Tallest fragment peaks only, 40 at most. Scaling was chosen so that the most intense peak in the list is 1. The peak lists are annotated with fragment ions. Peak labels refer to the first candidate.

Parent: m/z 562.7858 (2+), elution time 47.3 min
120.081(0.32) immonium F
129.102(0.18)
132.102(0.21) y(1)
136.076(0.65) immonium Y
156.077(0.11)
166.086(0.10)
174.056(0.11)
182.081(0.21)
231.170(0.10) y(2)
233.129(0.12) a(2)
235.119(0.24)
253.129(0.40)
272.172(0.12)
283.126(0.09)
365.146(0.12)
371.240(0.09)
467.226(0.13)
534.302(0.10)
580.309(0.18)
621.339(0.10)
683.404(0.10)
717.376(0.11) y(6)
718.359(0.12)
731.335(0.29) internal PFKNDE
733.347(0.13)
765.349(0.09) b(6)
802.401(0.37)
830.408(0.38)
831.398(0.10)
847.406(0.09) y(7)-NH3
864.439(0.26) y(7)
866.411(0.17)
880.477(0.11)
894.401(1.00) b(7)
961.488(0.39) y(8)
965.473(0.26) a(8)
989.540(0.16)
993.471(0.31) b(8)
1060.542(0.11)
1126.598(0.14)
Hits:
  YPFKNDEVL - 99%
Mods: none
Elemental formula: C53H77N11O16
Theoretical neutral mass: 1123.5550 Da
Intensity explained: 50%
Backbone bonds with an ion: 6 of 8
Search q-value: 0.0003
From protein: Smad nuclear-interacting protein 1 (SNIP1, Q8TAD8)
Residues: 262-270
Organism: Homo sapiens
Neutral mass: 1123.557 Da
Stretches of unproven order: K4-D6

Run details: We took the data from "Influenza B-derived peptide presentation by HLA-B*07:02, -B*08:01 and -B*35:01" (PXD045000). The biological source of the sample is Homo sapiens. The study identifies influenza B virus peptides presented by HLA-B*07:02, -B*08:01 and -B*35:01, using C1R B-lymphoblastoid cells transfected with each allele, infected with influenza B or left uninfected, and profiling HLA class I immunopeptidomes. This deposit holds the uninfected C1R.B*07:02 and C1R.B*35:01 samples, each split into 9 peptide fraction pools. Undigested sample; no protease applied. What were the spectra measured on? Q Exactive.